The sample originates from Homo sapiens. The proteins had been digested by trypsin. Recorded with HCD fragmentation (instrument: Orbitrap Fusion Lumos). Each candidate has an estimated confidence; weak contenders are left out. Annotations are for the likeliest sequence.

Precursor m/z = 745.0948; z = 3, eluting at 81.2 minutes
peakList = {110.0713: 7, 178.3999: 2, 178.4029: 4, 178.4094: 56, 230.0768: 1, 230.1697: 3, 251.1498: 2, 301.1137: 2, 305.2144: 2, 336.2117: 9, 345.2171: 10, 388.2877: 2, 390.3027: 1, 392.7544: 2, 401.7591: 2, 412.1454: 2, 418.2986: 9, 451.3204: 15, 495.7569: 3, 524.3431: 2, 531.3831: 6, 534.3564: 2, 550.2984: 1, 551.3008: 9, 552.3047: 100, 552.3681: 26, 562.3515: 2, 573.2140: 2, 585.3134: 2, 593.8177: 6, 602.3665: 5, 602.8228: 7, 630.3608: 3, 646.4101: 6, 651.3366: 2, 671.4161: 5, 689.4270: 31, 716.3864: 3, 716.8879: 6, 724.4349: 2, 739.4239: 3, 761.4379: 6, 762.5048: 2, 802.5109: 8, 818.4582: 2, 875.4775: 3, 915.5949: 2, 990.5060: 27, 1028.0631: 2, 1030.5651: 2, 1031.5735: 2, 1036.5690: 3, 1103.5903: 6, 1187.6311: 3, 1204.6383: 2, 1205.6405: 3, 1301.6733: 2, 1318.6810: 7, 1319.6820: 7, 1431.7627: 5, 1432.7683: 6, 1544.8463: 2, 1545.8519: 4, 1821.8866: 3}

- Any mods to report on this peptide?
  Yes, the peptide bears a TMTpro tag on the N-terminus and a TMTpro tag on K15.

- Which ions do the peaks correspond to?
  y1 (451.32), y2 (552.37), y3 (689.43), y3²⁺ (345.22), y4 (802.51), y4²⁺ (401.76), y5 (915.59), b1 (418.30), b2 (531.38), b3 (646.41), b4 (761.44), b5 (818.46), b6 (875.48), b7 (990.51), b8 (1103.59), b9 (1204.64), b10 (1318.68), b11 (1431.76), b12 (1544.85), y2-H2O (534.36), y3-H2O (671.42), y3-H2O²⁺ (336.21), y4-H2O²⁺ (392.75), a1 (390.30), p-NH3³⁺ (739.42), DGG internal (230.08), IH internal (251.15), imm. H (110.07), intact tag (305.21), b10 M+1 (1319.68), b11 M+1 (1432.77)

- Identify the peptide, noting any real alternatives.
  1. [TMTpro]-ILDDGGDLTNLIHTK[TMTpro] 99%

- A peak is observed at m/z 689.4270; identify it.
  m/z 689.4270 is labelled y3, which refers to the last 3 residues (HTK), charge 1+.

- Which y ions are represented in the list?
  y1, y2, y3, y4 and y5.